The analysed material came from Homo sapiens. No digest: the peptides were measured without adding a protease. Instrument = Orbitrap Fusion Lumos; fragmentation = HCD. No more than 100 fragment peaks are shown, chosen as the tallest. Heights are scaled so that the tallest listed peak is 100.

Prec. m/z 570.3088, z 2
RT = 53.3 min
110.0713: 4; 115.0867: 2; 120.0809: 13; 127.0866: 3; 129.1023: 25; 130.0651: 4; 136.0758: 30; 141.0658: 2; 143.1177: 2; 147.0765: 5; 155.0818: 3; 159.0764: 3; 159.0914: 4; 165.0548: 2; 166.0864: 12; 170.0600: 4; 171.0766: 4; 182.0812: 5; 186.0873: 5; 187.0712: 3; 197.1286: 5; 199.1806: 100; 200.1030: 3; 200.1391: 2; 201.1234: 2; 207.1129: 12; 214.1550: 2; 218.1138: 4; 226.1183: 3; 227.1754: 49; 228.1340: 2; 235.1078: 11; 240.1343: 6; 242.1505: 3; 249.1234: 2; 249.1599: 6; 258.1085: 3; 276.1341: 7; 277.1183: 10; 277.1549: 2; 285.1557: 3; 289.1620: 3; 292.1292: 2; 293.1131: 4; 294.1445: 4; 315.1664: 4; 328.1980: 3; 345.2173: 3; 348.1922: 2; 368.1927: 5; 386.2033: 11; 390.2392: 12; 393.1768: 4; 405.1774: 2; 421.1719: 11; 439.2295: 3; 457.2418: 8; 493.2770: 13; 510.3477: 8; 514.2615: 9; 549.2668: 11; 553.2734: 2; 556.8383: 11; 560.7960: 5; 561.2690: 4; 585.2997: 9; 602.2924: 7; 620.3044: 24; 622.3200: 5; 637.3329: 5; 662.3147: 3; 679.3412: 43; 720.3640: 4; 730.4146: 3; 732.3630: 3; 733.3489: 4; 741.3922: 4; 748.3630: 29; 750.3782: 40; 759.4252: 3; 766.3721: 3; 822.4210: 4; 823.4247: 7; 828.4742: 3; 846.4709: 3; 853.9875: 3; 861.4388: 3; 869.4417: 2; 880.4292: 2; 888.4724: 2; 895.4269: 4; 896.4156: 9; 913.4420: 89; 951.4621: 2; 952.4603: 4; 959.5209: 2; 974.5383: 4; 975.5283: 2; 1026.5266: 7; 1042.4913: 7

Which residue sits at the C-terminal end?
The residue is phenylalanine (F).

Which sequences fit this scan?
IIYAGEKAQF
Assignment confidence: 99%

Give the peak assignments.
{"120.0809": "imm F", "136.0758": "imm Y", "159.0764": "internal GE-CO", "166.0864": "y1+", "187.0712": "internal GE", "199.1806": "a2+", "200.1030": "internal AQ", "200.1391": "internal KA", "207.1129": "internal YA-CO", "227.1754": "b2+", "235.1078": "internal YA", "249.1599": "internal IY-CO", "258.1085": "internal AGE", "276.1341": "y2-H2O+", "277.1183": "y2-NH3+", "277.1549": "internal IY", "292.1292": "internal YAG", "294.1445": "y2+", "315.1664": "internal GEK", "328.1980": "internal KAQ", "348.1922": "internal IYA", "386.2033": "internal AGEK", "390.2392": "b3+", "421.1719": "internal YAGE", "457.2418": "internal EKAQ", "493.2770": "y4+", "622.3200": "y5+", "662.3147": "y6-NH3+", "679.3412": "y6+", "732.3630": "y7-H2O+", "733.3489": "y7-NH3+", "750.3782": "y7+", "846.4709": "b8+", "895.4269": "y8-H2O+", "896.4156": "y8-NH3+", "913.4420": "y8+", "974.5383": "b9+", "1026.5266": "y9+"}

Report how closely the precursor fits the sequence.
That is an error of +0.7 ppm, since the calculated m/z is 570.3084.